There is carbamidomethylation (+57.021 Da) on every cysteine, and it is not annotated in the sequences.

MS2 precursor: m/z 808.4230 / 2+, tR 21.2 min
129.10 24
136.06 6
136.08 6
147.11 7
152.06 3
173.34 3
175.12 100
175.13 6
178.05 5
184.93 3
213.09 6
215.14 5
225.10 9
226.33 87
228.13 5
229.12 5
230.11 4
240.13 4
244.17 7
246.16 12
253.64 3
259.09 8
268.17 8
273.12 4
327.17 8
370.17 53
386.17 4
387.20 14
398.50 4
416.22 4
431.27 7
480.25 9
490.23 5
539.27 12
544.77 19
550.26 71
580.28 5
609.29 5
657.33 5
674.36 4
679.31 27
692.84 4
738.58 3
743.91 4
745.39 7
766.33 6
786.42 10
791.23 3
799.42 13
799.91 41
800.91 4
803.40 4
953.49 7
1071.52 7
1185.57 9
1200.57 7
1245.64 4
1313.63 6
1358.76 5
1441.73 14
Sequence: LTALEERENEQKR
Match confidence: almost certain, 99%
PTMs: none
Monoisotopic mass: 1614.8325 Da
Precursor mass error: -0.7 ppm
Share of listed intensity explained: 35%
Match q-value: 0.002
Peak identities:
175.12: y1
215.14: b2
268.17: b3-H2O
431.27: y3
480.25: y7++
544.77: y8++
609.29: y9++
674.36: y5
692.84: y11-NH3++
799.42: prec-H2O++
799.91: prec-NH3++
803.40: y6
1071.52: y8-NH3
1185.57: b10
1200.57: y9-NH3
1313.63: b11
1441.73: b12

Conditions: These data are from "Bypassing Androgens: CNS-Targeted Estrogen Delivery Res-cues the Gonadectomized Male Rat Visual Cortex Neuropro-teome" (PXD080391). Biological source: Rattus norvegicus. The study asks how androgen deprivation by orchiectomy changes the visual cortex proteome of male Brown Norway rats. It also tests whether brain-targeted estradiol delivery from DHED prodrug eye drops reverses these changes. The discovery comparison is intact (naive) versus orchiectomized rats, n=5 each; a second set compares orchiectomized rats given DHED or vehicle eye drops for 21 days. The sample: strain: Brown Norway; material: visual cortex. The peptides come from proteins digested with trypsin. Instrument | Orbitrap Exploris 480.